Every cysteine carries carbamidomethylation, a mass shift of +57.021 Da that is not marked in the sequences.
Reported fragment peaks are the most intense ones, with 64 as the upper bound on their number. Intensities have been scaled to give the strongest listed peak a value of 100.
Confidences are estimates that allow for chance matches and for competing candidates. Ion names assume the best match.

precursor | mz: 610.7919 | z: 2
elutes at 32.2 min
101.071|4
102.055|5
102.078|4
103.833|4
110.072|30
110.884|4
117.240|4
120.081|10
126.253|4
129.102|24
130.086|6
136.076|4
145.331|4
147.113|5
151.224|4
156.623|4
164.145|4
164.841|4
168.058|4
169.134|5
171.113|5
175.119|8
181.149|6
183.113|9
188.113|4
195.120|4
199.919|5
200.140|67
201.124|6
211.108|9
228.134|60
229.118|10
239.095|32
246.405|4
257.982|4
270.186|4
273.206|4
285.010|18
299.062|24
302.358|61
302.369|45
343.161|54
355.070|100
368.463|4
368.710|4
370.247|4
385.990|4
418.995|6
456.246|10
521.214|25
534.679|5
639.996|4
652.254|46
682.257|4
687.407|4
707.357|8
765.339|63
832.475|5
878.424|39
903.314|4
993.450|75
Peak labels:
102.055	immonium E
175.119	y1
200.140	a2
201.124	int. LD-CO
211.108	b2-NH3
228.134	b2
229.118	int. LD
343.161	b3
456.246	b4
521.214	y4
652.254	y5
765.339	y6
878.424	y7
993.450	y8
Match: NLDIIMGCER
Certainty: 0.99
Elemental formula: C49H85N15O17S2
Error: +0.3 ppm
Bond coverage: 6 of 9
Source protein: Septum site-determining protein MinD (minD, A0A2S6EY78)
Order not fixed by the main ion series: N1-L2, G7-E9

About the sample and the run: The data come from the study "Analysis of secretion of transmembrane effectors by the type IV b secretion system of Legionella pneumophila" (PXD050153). The sample material stems from Legionella pneumophila. Digestion of the proteins employed trypsin. Acquisition: HCD on Q Exactive.